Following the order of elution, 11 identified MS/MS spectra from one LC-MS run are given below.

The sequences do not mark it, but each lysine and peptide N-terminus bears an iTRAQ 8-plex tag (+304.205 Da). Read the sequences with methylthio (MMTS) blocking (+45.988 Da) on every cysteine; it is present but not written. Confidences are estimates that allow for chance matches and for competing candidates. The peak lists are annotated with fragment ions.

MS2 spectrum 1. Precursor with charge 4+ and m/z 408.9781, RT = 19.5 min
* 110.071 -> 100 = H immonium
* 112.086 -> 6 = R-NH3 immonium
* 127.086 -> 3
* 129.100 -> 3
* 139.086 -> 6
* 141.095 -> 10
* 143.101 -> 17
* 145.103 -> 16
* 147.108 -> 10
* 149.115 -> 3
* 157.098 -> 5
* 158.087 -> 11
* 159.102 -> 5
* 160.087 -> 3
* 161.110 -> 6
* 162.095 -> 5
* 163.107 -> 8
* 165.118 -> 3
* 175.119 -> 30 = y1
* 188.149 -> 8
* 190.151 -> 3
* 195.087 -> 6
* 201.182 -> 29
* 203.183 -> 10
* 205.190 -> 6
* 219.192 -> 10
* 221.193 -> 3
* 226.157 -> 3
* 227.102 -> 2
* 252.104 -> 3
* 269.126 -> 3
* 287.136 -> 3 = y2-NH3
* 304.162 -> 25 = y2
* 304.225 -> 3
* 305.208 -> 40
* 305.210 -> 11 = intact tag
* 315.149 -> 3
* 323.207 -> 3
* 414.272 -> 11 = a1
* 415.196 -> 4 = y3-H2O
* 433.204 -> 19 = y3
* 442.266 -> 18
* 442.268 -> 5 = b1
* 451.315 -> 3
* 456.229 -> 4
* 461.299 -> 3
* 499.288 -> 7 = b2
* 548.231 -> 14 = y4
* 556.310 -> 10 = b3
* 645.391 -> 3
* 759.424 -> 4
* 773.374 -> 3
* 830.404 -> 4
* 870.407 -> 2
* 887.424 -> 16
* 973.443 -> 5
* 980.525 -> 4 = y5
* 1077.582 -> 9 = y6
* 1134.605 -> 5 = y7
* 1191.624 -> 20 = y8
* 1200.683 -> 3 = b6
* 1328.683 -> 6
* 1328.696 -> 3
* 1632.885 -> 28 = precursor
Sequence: HGGPKDEER - high, 99%
Molecular formula: C55[13C]14H113N21[15N]2O22 | Theoretical neutral mass: 1631.8841 Da | Precursor mass error: -0.5 ppm | Source protein: Superoxide dismutase [Cu-Zn] (SOD1, P00441) | Residues: 72-80 | Species: Homo sapiens

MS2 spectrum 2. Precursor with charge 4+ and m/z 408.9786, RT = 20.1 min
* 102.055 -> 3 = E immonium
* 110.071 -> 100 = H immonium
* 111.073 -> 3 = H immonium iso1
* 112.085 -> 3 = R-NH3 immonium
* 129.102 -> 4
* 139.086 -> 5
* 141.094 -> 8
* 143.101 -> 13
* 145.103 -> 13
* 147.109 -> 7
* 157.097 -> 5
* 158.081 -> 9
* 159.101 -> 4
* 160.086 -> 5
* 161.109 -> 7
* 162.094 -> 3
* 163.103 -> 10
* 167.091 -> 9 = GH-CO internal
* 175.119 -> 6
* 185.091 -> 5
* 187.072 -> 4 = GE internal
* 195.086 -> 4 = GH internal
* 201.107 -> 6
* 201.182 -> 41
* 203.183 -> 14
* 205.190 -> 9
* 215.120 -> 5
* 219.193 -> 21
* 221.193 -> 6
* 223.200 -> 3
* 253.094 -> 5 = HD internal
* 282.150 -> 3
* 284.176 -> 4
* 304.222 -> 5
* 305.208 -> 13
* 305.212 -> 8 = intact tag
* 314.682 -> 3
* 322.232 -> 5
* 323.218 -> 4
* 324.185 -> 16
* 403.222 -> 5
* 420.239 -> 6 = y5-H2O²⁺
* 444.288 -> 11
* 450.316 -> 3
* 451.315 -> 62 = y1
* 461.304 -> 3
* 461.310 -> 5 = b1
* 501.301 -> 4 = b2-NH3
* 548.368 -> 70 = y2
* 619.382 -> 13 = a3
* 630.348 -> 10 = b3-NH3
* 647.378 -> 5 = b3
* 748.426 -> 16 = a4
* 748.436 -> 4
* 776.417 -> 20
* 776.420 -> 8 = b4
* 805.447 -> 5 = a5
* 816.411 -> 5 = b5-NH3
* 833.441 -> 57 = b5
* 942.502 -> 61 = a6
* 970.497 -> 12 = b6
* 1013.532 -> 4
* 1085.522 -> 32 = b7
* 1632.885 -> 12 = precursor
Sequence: RGEEGHDPK - high, 99%
Molecular formula: C55[13C]14H113N21[15N]2O22 | Theoretical neutral mass: 1631.8841 Da | Precursor mass error: +0.7 ppm | Source protein: Heterogeneous nuclear ribonucleoprotein A3 (HNRNPA3, P51991) | Residues: 21-29 | Species: Homo sapiens

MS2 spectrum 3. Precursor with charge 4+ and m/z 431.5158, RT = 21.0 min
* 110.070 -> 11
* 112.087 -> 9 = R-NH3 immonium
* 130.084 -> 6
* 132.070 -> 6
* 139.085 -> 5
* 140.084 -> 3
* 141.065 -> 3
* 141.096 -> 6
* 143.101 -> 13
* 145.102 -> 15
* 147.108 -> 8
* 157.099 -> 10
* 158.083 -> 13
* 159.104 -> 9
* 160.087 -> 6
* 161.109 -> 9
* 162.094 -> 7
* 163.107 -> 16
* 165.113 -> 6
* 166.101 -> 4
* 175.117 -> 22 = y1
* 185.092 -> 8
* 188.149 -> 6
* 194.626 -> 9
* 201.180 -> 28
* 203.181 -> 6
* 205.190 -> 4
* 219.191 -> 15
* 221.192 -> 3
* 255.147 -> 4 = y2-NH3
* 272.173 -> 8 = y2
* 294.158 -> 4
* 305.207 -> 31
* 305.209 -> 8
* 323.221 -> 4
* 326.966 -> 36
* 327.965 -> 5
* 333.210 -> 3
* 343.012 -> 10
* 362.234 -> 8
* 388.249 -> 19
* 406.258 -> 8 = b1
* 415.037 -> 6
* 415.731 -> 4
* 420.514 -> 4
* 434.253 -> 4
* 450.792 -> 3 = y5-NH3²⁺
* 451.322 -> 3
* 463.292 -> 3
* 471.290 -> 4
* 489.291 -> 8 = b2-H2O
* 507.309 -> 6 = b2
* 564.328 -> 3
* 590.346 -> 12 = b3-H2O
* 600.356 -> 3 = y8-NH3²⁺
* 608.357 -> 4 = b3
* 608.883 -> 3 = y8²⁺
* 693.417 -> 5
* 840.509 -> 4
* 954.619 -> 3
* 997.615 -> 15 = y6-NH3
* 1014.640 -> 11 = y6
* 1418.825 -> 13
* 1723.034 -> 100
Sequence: TTTTPGRKPR - high, 99%
Molecular formula: C60[13C]14H131N23[15N]2O21 | Theoretical neutral mass: 1722.0362 Da | Precursor mass error: -1.2 ppm | Source protein: High mobility group protein HMG-I/HMG-Y (HMGA1, P17096) | Residues: 75-84 | Species: Homo sapiens

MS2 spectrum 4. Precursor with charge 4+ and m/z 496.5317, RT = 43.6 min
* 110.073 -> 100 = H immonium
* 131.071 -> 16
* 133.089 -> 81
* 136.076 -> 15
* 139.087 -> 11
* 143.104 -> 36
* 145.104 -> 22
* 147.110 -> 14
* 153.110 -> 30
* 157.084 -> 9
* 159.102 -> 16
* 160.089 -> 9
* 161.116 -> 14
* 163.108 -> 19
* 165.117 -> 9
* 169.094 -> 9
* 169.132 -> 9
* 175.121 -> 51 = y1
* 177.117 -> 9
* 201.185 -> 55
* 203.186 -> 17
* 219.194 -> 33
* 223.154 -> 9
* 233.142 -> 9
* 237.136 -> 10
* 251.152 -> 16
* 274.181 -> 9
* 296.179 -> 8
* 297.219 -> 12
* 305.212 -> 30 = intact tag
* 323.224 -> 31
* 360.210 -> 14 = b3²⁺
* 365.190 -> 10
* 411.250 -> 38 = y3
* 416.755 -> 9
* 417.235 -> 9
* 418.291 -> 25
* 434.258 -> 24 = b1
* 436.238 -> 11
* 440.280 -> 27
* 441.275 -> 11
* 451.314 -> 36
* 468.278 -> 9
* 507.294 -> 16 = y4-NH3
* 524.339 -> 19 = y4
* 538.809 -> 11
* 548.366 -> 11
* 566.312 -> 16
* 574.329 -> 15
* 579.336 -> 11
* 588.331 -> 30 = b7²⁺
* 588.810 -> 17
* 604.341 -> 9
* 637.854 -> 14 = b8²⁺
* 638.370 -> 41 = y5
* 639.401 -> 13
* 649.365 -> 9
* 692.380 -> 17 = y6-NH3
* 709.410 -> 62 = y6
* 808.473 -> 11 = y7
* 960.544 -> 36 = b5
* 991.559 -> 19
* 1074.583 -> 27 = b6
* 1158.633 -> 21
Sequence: ERELQNTVANLHVR - high, 99%
Molecular formula: C77[13C]7H143N28[15N]O26 | Theoretical neutral mass: 1982.0964 Da | Precursor mass error: +0.6 ppm | Source protein: Secretory carrier-associated membrane protein 2 (SCAMP2, O15127) | Residues: 103-116 | Species: Homo sapiens

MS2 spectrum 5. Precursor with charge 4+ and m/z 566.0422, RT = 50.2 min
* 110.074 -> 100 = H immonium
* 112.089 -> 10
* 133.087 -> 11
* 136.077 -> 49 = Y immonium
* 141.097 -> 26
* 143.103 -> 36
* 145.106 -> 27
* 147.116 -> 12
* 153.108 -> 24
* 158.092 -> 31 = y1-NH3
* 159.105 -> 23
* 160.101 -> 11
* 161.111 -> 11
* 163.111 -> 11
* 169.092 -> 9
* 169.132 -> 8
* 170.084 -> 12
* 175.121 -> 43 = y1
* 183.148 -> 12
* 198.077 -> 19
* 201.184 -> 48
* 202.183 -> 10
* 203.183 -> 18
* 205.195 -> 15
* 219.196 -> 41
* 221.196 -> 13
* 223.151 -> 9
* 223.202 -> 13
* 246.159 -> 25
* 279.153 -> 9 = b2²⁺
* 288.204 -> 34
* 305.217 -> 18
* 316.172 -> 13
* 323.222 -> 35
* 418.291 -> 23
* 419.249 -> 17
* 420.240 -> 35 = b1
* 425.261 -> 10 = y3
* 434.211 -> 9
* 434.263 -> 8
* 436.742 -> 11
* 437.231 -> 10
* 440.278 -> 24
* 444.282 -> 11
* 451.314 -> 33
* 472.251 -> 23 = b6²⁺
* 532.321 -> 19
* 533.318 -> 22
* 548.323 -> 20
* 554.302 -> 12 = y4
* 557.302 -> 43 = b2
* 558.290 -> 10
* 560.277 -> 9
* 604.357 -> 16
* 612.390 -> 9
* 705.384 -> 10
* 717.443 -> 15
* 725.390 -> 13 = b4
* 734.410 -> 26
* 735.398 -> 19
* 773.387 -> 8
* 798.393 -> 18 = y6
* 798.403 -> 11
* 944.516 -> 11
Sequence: DHPAFAPLYFPM[Oxidation]ELHR - high, 98%
Molecular formula: C99[13C]7H153N26[15N]O26S | Theoretical neutral mass: 2260.1406 Da | Precursor mass error: -0.4 ppm | Source protein: Heme oxygenase 2 (HMOX2, P30519) | Residues: 90-105 | Species: Homo sapiens

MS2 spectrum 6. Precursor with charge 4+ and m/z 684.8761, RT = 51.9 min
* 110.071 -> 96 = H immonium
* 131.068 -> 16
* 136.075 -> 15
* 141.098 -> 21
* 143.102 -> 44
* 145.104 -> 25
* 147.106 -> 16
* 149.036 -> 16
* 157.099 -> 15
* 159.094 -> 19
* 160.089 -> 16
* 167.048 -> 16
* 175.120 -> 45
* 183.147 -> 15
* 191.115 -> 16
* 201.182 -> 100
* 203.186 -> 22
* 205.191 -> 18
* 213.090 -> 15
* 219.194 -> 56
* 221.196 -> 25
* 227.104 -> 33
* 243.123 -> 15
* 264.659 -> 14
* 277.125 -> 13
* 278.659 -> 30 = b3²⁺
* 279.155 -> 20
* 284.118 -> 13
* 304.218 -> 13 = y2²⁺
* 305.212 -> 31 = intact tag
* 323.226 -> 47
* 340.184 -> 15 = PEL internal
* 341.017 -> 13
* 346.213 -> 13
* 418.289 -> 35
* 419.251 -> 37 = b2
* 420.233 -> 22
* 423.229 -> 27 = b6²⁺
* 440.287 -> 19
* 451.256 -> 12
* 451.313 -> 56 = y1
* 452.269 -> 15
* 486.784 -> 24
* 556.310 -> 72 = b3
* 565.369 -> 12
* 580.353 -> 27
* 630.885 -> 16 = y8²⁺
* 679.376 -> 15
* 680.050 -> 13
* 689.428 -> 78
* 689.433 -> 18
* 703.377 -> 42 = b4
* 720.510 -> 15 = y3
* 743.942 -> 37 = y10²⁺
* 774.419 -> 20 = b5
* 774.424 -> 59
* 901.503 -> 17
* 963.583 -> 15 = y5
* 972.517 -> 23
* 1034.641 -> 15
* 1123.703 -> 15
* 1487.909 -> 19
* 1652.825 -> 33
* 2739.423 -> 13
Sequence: GGHFAAFEEPELLAQDIRK - high, 99%
Molecular formula: C110[13C]14H194N32[15N]2O35 | Theoretical neutral mass: 2735.4856 Da | Precursor mass error: -3.8 ppm | Source protein: Epoxide hydrolase 1 (EPHX1, P07099) | Residues: 429-447 | Species: Homo sapiens

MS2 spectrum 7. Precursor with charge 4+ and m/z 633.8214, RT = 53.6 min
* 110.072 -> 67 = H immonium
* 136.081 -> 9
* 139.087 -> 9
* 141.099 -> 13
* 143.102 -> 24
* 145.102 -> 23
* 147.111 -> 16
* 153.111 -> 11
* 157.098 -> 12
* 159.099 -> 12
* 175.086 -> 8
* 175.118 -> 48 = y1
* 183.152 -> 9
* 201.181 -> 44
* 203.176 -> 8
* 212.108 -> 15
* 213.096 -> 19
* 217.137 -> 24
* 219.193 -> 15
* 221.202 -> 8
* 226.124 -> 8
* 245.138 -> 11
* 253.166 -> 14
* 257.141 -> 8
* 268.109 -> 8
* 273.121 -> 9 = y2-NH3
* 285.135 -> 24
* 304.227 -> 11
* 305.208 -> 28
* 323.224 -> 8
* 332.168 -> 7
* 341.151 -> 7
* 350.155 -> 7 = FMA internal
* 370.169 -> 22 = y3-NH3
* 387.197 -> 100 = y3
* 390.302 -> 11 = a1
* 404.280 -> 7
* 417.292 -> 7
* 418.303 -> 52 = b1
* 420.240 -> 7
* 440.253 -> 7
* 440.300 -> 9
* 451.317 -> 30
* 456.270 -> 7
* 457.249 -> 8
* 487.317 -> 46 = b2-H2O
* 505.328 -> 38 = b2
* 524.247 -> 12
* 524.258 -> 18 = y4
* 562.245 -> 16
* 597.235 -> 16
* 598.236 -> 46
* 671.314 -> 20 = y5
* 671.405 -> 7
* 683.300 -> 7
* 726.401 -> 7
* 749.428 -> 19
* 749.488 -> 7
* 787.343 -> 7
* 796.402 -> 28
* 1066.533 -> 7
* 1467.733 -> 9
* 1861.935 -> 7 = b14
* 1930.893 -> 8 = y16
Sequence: LSPFMADIRDAPQDFHPDR - fairly high, 90%
Molecular formula: C105[13C]7H170N31[15N]O33S | Theoretical neutral mass: 2531.2534 Da | Precursor mass error: +1.2 ppm | Source protein: Filamin-A (FLNA, P21333) | Residues: 656-674 | Species: Homo sapiens

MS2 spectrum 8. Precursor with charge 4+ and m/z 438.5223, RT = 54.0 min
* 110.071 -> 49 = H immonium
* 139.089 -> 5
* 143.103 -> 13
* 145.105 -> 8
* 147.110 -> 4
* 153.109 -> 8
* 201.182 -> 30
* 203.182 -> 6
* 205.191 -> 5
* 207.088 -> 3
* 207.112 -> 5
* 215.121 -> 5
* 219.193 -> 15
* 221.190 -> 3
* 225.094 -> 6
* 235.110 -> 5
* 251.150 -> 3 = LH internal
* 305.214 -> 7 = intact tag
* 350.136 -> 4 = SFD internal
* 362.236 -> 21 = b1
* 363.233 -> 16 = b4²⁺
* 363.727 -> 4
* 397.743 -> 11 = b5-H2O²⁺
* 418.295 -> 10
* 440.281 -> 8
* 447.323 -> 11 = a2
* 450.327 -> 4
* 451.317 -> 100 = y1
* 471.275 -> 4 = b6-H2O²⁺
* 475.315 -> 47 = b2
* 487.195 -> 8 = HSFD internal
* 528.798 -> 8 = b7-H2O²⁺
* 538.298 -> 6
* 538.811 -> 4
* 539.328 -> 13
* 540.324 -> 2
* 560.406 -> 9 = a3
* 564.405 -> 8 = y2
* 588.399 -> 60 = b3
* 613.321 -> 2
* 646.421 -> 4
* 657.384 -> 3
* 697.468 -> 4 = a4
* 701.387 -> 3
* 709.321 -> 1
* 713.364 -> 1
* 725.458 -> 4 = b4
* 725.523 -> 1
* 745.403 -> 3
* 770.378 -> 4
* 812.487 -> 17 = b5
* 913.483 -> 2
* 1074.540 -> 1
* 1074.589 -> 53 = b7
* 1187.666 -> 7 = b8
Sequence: GLLHSFDLLK - high, 99%
Molecular formula: C68[13C]14H135N19[15N]2O20 | Theoretical neutral mass: 1750.0603 Da | Precursor mass error: -0.1 ppm | Source protein: Eukaryotic translation initiation factor 2A (EIF2A, Q9BY44) | Residues: 68-77 | Species: Homo sapiens

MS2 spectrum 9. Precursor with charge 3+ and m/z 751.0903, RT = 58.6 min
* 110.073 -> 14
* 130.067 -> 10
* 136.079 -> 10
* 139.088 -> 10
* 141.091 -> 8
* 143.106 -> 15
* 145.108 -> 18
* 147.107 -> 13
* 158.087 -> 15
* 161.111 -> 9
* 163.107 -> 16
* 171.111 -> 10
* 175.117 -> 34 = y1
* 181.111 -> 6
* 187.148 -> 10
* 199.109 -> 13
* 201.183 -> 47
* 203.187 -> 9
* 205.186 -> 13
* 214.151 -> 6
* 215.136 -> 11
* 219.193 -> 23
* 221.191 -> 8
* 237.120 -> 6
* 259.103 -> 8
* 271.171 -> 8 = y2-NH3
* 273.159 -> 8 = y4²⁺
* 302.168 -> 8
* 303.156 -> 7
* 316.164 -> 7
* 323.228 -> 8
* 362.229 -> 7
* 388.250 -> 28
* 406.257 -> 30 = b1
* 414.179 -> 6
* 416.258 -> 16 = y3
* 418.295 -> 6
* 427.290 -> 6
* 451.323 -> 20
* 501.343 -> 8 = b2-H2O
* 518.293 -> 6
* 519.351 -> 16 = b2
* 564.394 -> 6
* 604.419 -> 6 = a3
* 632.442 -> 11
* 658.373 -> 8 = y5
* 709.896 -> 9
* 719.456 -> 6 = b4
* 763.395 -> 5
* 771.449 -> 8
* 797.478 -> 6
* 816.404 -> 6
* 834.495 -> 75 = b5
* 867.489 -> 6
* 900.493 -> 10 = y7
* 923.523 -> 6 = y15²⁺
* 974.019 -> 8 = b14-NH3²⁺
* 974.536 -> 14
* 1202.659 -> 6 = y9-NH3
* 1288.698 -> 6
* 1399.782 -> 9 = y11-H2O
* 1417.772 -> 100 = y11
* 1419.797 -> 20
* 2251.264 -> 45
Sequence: TLLSDPTYRELIEQLR - fairly high, 90%
Molecular formula: C93[13C]7H167N26[15N]O31 | Theoretical neutral mass: 2250.2527 Da | Precursor mass error: -1.6 ppm | Source protein: Stress-induced-phosphoprotein 1 (STIP1, P31948) | Residues: 145-160 | Species: Homo sapiens

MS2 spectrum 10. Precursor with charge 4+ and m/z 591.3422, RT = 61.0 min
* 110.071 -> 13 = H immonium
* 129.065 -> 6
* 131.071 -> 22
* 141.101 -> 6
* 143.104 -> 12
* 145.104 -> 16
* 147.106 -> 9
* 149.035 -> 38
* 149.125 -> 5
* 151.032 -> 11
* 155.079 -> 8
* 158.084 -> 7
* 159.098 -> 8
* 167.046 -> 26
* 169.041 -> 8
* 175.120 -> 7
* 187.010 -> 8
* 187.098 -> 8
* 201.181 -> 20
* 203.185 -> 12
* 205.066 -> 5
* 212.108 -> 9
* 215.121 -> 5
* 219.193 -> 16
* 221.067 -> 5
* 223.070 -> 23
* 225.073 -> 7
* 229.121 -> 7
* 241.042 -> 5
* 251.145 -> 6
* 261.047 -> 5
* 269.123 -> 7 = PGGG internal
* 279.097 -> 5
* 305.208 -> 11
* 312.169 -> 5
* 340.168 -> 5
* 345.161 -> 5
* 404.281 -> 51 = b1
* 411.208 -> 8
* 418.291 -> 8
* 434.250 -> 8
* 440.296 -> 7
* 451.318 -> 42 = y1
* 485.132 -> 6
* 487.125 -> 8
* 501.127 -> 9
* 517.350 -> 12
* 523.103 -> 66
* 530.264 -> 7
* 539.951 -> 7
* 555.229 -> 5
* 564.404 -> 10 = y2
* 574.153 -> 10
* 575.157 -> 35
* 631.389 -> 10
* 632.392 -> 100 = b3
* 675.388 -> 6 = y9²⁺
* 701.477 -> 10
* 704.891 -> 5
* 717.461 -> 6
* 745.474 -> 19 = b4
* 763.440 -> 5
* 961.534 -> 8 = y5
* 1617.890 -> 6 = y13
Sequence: VIDLPGGGAAFVMEHLK - fairly high, 90%
Molecular formula: C94[13C]14H176N26[15N]2O28S | Theoretical neutral mass: 2361.3340 Da | Precursor mass error: +2.4 ppm | Source protein: Fructosamine-3-kinase (FN3K, Q9H479) | Residues: 76-92 | Species: Homo sapiens

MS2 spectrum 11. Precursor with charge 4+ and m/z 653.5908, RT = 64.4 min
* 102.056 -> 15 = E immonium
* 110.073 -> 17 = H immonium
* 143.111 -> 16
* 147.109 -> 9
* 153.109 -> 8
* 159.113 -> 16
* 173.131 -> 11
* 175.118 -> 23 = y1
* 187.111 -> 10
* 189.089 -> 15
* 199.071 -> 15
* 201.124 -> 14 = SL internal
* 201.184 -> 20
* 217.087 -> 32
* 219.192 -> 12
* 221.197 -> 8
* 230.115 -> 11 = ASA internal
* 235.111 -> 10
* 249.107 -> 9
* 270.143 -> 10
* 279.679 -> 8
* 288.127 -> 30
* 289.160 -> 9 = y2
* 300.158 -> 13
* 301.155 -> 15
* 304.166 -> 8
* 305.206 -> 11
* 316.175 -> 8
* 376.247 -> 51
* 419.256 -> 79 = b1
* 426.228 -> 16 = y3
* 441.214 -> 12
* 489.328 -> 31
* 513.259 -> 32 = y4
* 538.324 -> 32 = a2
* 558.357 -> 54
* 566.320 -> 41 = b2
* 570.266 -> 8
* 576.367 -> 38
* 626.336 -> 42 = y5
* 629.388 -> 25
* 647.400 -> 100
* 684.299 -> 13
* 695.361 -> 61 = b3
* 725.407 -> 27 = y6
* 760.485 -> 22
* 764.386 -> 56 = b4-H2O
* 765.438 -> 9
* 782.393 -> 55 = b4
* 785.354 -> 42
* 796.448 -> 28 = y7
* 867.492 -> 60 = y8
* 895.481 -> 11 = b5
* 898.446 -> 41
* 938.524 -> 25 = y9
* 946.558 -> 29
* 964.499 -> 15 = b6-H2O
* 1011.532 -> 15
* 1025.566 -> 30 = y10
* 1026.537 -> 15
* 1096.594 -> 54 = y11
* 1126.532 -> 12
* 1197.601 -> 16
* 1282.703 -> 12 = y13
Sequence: NFESLSEAFSVASAAAVLSHNR - high, 99%
Molecular formula: C107[13C]7H179N32[15N]O37 | Theoretical neutral mass: 2610.3345 Da | Precursor mass error: -0.1 ppm | Source protein: Dolichyl-diphosphooligosaccharide--protein glycosyltransferase subunit 2 (RPN2, P04844) | Residues: 245-266 | Species: Homo sapiens

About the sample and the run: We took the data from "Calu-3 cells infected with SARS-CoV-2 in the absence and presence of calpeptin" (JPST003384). The analysed material came from Homo sapiens. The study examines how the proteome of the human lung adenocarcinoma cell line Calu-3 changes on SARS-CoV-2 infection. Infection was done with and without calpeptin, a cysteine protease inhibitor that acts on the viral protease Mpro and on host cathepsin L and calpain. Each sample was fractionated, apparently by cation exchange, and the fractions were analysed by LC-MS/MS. The sample: strain: Calu-3; material: cells. Digest: trypsin. Spectrometer: TripleTOF 5600.